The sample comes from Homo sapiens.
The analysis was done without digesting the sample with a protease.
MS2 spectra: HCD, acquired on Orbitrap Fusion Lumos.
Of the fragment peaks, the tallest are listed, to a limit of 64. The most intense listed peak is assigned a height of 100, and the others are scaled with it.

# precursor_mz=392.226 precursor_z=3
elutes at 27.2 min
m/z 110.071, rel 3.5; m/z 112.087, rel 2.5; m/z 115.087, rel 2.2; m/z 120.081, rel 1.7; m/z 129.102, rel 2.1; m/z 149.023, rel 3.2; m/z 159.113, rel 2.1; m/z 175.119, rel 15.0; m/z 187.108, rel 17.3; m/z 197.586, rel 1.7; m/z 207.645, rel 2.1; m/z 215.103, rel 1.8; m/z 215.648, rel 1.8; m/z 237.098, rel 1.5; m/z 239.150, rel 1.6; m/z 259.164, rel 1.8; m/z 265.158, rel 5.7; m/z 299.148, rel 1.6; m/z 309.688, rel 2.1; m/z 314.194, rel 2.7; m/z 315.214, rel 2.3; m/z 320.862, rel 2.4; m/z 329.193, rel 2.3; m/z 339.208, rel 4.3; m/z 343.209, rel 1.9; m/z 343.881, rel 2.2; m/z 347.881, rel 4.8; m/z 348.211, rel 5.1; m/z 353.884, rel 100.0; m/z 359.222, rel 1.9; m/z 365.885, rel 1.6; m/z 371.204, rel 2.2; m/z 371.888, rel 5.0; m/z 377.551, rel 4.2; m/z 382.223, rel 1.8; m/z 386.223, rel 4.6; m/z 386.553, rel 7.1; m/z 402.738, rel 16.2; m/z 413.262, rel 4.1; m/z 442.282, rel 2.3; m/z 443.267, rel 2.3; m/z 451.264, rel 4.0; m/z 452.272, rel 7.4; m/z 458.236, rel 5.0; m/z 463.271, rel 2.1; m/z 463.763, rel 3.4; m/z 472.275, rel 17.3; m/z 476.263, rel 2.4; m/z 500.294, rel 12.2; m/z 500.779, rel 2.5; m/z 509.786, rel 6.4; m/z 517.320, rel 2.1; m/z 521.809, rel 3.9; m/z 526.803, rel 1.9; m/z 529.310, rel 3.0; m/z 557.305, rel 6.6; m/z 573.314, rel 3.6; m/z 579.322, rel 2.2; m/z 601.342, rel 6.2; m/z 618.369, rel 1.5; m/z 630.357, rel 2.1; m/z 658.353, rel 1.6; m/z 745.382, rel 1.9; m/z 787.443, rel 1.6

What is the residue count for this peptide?
It has 10 residues.

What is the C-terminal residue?
Arginine, written R.

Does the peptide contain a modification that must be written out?
No reportable modification.

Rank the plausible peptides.
DVRSVTSVRR
Estimated probability: 0.99
Other candidates: none

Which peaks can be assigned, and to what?
353.884 is y9^3, 472.275 is y8-NH3^2, 187.108 is a2, 402.738 is y7^2, 175.119 is y1, 500.294 is y4-NH3, 386.553 is p-NH3^3, 557.305 is b5, 601.342 is y5-NH3, 458.236 is b4, 386.223 is p-H2O^3, 413.262 is y3-NH3, 521.809 is y9-NH3^2, 529.310 is a5, 314.194 is y2-NH3, 112.087 is immonium R-NH3, 500.779 is b9^2, 320.862 is y8^3, 371.204 is b3, 309.688 is y5^2, 517.320 is y4, 630.357 is a6, 745.382 is b7, 343.209 is a3, 359.222 is y6^2, 215.103 is b2, 215.648 is y3^2, 259.164 is y4^2, 658.353 is b6, 787.443 is y7-NH3, 618.369 is y5